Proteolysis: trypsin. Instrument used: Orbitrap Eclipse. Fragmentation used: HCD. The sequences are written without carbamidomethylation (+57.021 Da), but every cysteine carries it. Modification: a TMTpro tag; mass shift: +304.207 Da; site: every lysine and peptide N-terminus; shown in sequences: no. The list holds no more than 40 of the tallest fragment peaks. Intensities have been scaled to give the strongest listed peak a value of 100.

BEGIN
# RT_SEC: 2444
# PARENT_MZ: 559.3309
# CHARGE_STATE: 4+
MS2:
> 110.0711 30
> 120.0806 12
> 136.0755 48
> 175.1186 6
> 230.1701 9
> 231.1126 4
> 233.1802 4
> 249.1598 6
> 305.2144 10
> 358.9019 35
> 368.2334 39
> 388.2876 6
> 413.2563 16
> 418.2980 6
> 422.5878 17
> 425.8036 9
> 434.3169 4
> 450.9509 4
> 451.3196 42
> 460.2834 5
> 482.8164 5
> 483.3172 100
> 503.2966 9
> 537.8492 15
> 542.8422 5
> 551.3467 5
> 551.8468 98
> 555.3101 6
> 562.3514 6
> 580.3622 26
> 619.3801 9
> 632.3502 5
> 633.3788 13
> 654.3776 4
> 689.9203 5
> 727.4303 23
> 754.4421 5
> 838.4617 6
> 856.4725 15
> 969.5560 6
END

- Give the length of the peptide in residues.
  Its length is 10 residues.

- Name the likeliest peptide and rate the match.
  LKDHYLEFEK, secure

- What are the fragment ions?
  110.07 imm. H, 120.08 imm. F, 136.08 imm. Y, 305.21 whole tag, 368.23 b4+++, 418.30 b1, 422.59 b5+++, 425.80 b2++, 451.32 y1, 460.28 b6+++, 483.32 b3++, 503.30 b7+++, 542.84 b4-H2O++, 551.85 b4++, 562.35 y2-H2O, 580.36 y2, 633.38 b5++, 689.92 b6++, 727.43 y3, 754.44 b7++, 838.46 y4-H2O, 856.47 y4, 969.56 y5

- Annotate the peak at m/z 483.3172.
  The ion b3++ accounts for m/z 483.3172: the first 3 residues (LKD), charge 2+.